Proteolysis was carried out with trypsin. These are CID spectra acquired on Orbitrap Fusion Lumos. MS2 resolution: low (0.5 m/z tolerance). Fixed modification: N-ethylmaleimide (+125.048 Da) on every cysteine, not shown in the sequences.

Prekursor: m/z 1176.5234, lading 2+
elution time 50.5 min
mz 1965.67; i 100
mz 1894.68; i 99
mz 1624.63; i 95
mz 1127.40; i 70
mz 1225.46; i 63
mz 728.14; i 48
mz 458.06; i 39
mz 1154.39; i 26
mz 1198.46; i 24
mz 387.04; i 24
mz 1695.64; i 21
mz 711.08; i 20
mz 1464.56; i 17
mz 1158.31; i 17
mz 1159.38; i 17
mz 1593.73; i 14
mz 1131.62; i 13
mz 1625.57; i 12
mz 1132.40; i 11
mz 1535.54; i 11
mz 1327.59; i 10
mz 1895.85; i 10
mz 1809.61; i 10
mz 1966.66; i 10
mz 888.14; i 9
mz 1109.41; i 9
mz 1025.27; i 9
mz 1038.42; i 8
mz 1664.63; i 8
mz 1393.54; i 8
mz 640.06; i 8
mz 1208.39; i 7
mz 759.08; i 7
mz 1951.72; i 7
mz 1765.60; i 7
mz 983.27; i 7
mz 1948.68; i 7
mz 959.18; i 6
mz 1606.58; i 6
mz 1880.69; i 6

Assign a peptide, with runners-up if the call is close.
- AEAEAANAPAEEAPAAEATEAPAEA [0.99]

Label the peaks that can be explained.
* 387.04 = y4
* 458.06 = y5
* 640.06 = b7-NH3
* 711.08 = b8-NH3
* 728.14 = b8
* 759.08 = y8
* 888.14 = y9
* 959.18 = y10
* 1025.27 = b11
* 1109.41 = y12-H2O
* 1127.40 = y12
* 1154.39 = b12
* 1198.46 = y13
* 1208.39 = b13-NH3
* 1225.46 = b13
* 1327.59 = y14
* 1393.54 = b15
* 1464.56 = b16
* 1593.73 = b17
* 1606.58 = y17-H2O
* 1624.63 = y17
* 1625.57 = y17 iso1
* 1664.63 = b18
* 1695.64 = y18
* 1765.60 = b19
* 1809.61 = y19
* 1880.69 = y20
* 1894.68 = b20
* 1895.85 = b20 iso1
* 1948.68 = b21-NH3
* 1951.72 = y21
* 1965.67 = b21
* 1966.66 = b21 iso1

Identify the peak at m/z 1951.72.
Identity of m/z 1951.72: y21 - the last 21 residues (AANAPAEEAPAAEATEAPAEA), charge 1+.

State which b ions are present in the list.
b8, b11, b12, b13, b15, b16, b17, b18, b19, b20 and b21.

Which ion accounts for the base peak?
At m/z 1965.67 the ion is b21, which denotes the first 21 residues (AEAEAANAPAEEAPAAEATEA), charge 1+.

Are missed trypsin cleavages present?
No missed sites.